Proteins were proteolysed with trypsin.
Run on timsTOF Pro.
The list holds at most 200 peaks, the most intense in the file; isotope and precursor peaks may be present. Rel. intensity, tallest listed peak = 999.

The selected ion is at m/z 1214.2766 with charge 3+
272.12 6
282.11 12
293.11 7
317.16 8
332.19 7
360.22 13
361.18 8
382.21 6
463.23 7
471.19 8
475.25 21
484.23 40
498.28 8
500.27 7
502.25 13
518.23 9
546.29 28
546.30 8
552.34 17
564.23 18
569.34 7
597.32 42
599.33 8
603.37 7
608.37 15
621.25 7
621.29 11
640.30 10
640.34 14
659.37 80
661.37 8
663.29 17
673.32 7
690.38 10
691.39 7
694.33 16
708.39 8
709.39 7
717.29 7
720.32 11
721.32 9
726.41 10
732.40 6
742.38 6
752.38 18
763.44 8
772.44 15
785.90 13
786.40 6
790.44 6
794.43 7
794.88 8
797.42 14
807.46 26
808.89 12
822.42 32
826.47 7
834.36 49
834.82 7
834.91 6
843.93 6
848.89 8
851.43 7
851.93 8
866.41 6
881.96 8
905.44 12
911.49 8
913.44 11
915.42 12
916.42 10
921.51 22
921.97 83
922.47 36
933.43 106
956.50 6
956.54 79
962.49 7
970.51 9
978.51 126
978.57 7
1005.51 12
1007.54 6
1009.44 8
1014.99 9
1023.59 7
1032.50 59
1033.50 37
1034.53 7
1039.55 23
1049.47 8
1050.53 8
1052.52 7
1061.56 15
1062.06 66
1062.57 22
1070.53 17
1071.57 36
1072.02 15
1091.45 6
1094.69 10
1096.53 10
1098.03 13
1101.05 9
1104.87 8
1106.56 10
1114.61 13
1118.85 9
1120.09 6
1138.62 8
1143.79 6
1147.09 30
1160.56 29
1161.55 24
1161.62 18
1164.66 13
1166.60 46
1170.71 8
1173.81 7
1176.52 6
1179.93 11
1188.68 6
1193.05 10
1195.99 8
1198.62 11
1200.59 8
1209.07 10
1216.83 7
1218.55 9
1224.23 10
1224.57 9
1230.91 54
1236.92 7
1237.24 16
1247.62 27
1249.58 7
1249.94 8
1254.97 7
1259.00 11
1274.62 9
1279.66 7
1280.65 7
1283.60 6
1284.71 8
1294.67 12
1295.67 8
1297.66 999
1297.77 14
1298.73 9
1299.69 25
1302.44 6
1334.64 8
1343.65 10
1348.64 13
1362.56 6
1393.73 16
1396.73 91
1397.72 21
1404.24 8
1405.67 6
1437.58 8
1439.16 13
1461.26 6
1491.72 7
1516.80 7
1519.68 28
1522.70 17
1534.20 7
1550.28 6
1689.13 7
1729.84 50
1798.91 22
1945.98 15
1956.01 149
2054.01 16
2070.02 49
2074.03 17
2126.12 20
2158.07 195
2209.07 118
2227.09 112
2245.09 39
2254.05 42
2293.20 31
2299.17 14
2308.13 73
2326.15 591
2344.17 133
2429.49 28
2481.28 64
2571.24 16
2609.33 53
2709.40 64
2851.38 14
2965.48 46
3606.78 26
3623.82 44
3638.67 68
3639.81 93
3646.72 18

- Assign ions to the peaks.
  360.22 = y3 +VNK, 475.25 = y4 +D, 546.29 = y5 +A, 659.37 = y6 +L, 956.54 = y9 +PSI, 1071.57 = y10 +D, 1297.66 = y12 +PE, 1396.73 = y13 +V, 742.38 = y14^2 +S, 785.90 = y15^2 +S, 1798.91 = y17 +LD, 956.50 = y18^2 +L, 1061.56 = y20^2 +PI, 2293.20 = y22 +GN, 1147.09 = y22^2, 2481.28 = y24 +ST, 2609.33 = y25 +Q, 1404.24 = y27^2 +VV, 1461.26 = y28^2 +N, 663.29 = b6, 720.32 = b7 +G, 834.36 = b8 +N, 933.43 = b9 +V, 1032.50 = b10 +V, 1160.56 = b11 +Q, 1348.64 = b13 +ST, 1405.67 = b14 +G, 1519.68 = b15 +N, 1729.84 = b17 +PI, 1956.01 = b19 +LL, 2158.07 = b21 +DS, 2245.09 = b22 +S, 2344.17 = b23 +V, 1279.66 = y12-H2O, 834.91 = y16-NH3^2, 915.42 = b9-H2O, 2054.01 = b20-NH3, 2227.09 = b22-H2O, 2326.15 = b23-H2O, 2851.38 = b28-H2O, 905.44 = a9, 382.21 = internal GNPI, 552.34 = internal PILLD, 597.32 = internal PSILAD, 786.40 = y15^2+i, 916.42 = b9-H2O+i, 1033.50 = b10+i

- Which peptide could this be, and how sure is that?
  VTFDEAGNVVQSTGNPILLDSSVPEDPSILADVNK (high, 99%)

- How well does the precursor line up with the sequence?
  That is an error of -2.1 ppm, since the calculated m/z is 1214.2791.

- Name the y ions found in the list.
  y3, y4, y5, y6, y9, y10, y12, y13, y14, y15, y17, y18, y20, y22, y24, y25, y27 and y28.

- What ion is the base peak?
  Ion: y12. m/z: 1297.66. Corresponds to the last 12 residues (PEDPSILADVNK), charge 1+.